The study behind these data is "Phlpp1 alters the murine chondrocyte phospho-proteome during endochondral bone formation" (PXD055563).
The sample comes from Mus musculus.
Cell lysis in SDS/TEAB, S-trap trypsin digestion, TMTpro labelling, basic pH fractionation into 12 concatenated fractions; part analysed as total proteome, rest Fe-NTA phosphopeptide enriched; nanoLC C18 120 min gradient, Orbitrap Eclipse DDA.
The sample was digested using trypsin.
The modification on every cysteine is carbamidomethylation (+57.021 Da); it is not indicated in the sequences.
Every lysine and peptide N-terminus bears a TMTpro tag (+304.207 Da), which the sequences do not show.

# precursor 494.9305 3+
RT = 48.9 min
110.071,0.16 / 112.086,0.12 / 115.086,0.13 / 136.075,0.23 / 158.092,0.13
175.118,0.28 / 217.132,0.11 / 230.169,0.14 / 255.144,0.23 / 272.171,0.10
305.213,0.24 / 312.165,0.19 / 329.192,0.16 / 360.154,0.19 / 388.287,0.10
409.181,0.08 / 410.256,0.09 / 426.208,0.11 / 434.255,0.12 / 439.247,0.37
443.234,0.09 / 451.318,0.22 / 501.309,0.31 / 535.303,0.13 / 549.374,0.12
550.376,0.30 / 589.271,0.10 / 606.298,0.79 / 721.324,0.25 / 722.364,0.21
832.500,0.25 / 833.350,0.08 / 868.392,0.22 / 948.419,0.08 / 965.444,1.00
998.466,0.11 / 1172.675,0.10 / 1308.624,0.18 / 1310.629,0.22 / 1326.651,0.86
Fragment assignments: 175.118 is y(1) | 272.171 is y(2) | 329.192 is y(3) | 443.234 is y(4) | 606.298 is y(5) | 721.324 is y(6) | 868.392 is y(7) | 965.444 is y(8) | 439.247 is b(5)^2+ | 158.092 is y(1)-17 | 255.144 is y(2)-17 | 312.165 is y(3)-17 | 426.208 is y(4)-17 | 589.271 is y(5)-17 | 948.419 is y(8)-17 | 501.309 is b(2)-17 | 360.154 is internal PFD | 112.086 is R-17 immonium | 136.075 is Y immonium | 305.213 is whole tag
Rank 1: GRPFDYNGPR
How sure: very strong, 99%
Mods: only the fixed ones | Molecular formula: C60[13C]7H100N18[15N]2O18 | Monoisotopic mass: 1481.7700 Da | Intensity explained: 58% | Cleavages seen: 8 of 9 | Taxon: Mus musculus | Observed mass: 1481.770 Da